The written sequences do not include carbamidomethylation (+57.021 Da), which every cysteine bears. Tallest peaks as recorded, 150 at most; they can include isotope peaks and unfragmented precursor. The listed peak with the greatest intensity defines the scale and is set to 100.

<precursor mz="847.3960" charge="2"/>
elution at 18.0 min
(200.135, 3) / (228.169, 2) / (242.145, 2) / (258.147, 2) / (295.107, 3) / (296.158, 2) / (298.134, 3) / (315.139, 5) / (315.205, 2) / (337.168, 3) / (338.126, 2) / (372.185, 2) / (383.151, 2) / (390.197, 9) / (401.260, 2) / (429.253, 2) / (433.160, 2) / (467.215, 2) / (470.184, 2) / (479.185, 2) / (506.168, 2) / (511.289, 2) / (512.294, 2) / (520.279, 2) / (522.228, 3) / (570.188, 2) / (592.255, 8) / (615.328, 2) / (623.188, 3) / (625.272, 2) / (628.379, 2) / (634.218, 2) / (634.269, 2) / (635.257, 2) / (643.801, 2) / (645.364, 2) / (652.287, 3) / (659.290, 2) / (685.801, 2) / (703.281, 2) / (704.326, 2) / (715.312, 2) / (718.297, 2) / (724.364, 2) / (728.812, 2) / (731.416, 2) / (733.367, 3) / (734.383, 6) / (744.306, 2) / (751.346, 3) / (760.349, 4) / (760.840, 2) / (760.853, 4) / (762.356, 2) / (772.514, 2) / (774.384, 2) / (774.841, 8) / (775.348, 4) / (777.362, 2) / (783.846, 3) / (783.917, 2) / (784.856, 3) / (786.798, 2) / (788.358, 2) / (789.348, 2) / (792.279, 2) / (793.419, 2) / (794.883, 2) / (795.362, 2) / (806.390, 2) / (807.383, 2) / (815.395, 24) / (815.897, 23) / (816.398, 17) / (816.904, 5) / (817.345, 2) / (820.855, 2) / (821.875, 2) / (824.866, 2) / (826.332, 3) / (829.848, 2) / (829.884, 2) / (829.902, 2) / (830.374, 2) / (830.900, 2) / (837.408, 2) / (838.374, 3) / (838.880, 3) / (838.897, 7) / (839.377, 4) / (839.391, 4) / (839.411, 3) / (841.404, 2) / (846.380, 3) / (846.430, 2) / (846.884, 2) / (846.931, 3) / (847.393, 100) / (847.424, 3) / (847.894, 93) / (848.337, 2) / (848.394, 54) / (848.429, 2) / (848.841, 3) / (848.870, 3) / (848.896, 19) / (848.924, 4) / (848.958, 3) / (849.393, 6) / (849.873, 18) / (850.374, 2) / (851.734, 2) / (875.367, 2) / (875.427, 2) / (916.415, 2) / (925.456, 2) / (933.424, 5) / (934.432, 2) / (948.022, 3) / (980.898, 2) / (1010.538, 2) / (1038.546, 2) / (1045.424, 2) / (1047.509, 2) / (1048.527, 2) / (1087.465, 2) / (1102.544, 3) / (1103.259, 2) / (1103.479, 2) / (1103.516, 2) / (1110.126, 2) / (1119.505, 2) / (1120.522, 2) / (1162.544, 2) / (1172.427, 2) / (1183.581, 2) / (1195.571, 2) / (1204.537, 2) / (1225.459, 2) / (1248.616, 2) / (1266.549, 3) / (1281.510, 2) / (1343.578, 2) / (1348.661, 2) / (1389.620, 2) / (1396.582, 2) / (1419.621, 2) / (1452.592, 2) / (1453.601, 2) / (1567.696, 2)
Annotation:
y3 +NEK: 390.197
y5 +SD: 592.255
y8 +NNL: 933.424
y8²⁺: 467.215
y9 +W: 1119.505
y10 +M(ox): 1266.549
y12 +GE: 1452.592
y2-H2O: 258.147
y3-H2O: 372.185
y12-NH3²⁺: 718.297
y13-NH3²⁺: 774.841
b5-CH4SO: 511.289
b8-CH4SO: 925.456
prec-CH4SO²⁺: 815.395
prec-NH3²⁺: 838.880
prec²⁺: 847.393
y13-NH3²⁺+i: 775.348
prec-CH4SO²⁺+i: 815.897
prec-CH4SO²⁺+2i: 816.398
prec-CH4SO²⁺+3i: 816.904
prec-NH3²⁺+i: 839.377
prec²⁺+i: 847.894
prec²⁺+2i: 848.394
y8+i: 934.432
y12+i: 1453.601
First choice: KLGEM(ox)WNNLSDNEK, probable, 90%
Modified residues: oxidation on M5 | Chemical formula: C71H112N20O26S | Calculated monoisotopic mass: 1692.7777 Da | Matched intensity: 55% | Bonds covered: 6 of 13 | Species: Mus musculus

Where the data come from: Sample from Mus musculus. Sample conditions: material: spleen macrophages; health: beta-thalassemia; genotype: Hbbth3/+ (heterozygous beta1/beta2 globin deletion). Enzyme used for proteolysis: trypsin. The mass spectrometer used for acquisition was timsTOF Pro 2.